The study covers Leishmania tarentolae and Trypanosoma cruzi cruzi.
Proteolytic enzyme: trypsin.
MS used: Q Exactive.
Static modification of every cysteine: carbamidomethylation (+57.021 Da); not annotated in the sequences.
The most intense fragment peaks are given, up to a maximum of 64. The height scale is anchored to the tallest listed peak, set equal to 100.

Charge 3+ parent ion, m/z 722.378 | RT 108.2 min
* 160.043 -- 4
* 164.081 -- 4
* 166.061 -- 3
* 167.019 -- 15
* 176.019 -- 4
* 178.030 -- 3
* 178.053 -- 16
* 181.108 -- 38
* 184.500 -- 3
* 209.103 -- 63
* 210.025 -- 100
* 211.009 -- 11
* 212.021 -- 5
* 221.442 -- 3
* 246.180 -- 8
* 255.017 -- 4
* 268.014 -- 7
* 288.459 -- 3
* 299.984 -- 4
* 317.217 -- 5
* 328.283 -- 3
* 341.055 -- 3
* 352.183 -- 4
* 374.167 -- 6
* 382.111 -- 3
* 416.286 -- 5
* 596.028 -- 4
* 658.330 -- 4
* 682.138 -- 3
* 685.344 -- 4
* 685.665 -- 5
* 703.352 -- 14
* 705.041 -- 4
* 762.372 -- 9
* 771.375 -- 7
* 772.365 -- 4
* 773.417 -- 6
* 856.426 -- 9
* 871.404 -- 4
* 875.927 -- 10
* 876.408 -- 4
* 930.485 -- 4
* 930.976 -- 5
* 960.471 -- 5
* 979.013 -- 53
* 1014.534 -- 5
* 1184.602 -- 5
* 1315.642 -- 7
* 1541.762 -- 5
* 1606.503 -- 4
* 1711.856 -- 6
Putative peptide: HAPFEVQQLRADMPEVAVK
How sure: 90%
Intensity explained: 40% | Residues the ladder does not order: F4-D12, P14-E15, V18-K19
Marked peaks: 181.11 is a2; 209.10 is b2; 246.18 is y2; 317.22 is y3; 374.17 is internal-PFE; 416.29 is y4; 762.37 is b13(2+); 773.42 is y7; 930.49 is y16(2+); 960.47 is b17(2+); 979.01 is y17(2+); 1014.53 is y18(2+)